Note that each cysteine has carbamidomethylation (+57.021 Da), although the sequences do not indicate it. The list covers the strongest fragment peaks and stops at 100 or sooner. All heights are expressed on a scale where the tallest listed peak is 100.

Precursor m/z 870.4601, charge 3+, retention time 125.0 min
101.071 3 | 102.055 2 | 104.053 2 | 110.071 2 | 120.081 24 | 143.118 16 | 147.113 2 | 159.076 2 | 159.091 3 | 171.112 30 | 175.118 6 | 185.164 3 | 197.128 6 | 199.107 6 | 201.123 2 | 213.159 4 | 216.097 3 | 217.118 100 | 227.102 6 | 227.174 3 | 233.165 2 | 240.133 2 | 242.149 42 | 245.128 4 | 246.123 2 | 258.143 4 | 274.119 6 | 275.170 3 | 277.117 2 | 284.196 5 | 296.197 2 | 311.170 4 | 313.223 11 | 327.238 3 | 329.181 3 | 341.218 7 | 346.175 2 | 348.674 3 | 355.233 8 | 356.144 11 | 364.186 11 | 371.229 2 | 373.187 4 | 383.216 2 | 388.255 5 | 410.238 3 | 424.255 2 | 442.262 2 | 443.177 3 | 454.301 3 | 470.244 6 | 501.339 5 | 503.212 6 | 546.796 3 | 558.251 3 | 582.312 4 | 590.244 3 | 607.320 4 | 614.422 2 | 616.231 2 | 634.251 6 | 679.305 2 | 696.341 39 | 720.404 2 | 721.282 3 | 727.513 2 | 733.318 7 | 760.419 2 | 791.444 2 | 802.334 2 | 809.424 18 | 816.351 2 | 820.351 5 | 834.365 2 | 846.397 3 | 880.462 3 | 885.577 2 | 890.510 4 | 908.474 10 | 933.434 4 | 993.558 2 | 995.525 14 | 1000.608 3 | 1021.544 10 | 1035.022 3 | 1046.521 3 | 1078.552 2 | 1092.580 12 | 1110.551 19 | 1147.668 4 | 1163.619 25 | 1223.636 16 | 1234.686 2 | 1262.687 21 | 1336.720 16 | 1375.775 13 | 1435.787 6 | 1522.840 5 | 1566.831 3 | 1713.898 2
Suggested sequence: VAAVLSPEEFMVLLDSVLPESAHR [confident, 99%]
Modified residues: none
Calculated monoisotopic mass: 2608.3571 Da
Precursor error: +0.5 ppm
Intensity explained: 46%
Backbone bonds with an ion: 17 of 23
From protein: BPI fold-containing family B member 1 (BPIFB1, Q8TDL5)
Position in protein: 293-316
Species: Homo sapiens
Order taken from the database: V1-A2, P7-E9, S16-V17, P19-E20, A22-H23
Assigned peaks:
102.055  Imm-E
104.053  Imm-M
110.071  Imm-H
120.081  Imm-F
143.118  a2
171.112  b2
175.118  y1
242.149  b3
284.196  AVL internal
313.223  a4
341.218  b4
348.674  y6^2
355.233  AAVL internal
356.144  PEE internal
371.229  AVLS internal
383.216  y3
443.177  SPEE internal
454.301  b5
470.244  y4
503.212  PEEF internal
634.251  PEEFM internal
696.341  y6
733.318  PEEFMV internal
809.424  y7
995.525  y9
1035.022  y18^2
1110.551  y10
1223.636  y11
1336.720  y12
1435.787  y13
1566.831  y14
1713.898  y15

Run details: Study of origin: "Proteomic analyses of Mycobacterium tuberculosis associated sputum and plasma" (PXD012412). The study's record names Mycobacterium tuberculosis and Homo sapiens. The sample: extract: FASP tryptic digest. Proteolytic enzyme: trypsin. Which instrument and fragmentation? Q Exactive and HCD.